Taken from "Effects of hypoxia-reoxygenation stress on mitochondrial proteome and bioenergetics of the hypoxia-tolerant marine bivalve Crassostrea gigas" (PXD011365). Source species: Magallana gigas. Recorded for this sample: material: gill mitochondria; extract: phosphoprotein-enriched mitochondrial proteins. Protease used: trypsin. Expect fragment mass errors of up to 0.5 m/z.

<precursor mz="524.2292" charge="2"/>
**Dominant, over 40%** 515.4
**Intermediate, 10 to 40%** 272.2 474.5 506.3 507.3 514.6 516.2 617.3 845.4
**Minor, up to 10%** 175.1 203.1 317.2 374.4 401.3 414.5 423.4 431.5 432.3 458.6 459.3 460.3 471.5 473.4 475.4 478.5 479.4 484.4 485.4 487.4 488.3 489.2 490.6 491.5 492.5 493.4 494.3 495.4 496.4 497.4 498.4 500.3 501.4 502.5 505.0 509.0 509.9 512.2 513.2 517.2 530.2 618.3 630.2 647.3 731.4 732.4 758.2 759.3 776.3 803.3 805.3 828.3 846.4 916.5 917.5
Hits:
* MANNSEEPR (very high, 99%)
Modified residues: none
Elemental formula: C40H66N14O17S
Monoisotopic mass: 1046.4451 Da
Precursor mass error: -1.2 ppm
Explained intensity: 47%
Neutral mass: 1046.444 Da
Matched peaks:
203.1	b2
272.2	y2
317.2	b3
401.3	y3
414.5	y7-H2O++
423.4	y7++
512.2	y4-H2O
515.4	precursor-H2O++
530.2	y4
617.3	y5
618.3	y5 13C
630.2	b6-NH3
647.3	b6
731.4	y6
732.4	y6 13C
759.3	b7-NH3
776.3	b7
828.3	y7-NH3
845.4	y7
846.4	y7 13C
916.5	y8